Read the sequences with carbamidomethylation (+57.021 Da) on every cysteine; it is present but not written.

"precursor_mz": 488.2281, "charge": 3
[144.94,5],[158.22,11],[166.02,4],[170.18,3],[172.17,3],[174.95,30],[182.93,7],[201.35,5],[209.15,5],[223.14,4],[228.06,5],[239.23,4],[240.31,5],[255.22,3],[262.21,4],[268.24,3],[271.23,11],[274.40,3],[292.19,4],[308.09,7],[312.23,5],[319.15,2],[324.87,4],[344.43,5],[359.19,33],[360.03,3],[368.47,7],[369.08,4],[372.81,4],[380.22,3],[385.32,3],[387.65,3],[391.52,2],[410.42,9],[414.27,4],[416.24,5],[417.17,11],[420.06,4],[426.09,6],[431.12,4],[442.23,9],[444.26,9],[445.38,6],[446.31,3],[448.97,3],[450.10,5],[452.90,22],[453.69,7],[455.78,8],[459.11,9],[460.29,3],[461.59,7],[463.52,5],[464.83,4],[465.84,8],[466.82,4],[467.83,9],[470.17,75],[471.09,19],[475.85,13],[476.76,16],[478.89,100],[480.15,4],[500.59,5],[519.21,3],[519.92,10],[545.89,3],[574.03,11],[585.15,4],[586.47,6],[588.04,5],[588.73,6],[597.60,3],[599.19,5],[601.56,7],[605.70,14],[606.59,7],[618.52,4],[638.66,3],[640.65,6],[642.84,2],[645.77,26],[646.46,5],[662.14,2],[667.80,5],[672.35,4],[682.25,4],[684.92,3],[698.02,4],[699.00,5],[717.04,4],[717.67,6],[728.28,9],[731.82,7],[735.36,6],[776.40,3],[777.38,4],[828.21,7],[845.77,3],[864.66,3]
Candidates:
1. TADRNQDNMEIR [98%]
Modifications: none; Formula: C56H95N21O23S; Source protein: Putative aminopeptidase FrvX (C8U37_10184, A0A2T5IQZ8); Location: 130-141; Taxon: Trichococcus patagoniensis; Measured neutral mass: 1461.662 Da
Identified fragments:
174.95  y1
645.77  y10^2+
452.90  y7^2+
417.17  y3
444.26  b4
777.38  y6

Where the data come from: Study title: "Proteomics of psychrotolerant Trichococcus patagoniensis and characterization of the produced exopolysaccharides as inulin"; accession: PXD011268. organism=Trichococcus patagoniensis. Recorded for this sample: strain: DSM 18806T; material: cells; treatment: growth at 0 °C; extract: French press lysate, in-gel tryptic digest; fraction: gel slice c. Protein digestion was performed with trypsin. Acquired on LTQ Orbitrap with CID. Fragments were measured at unit resolution, so match them within 0.5 m/z.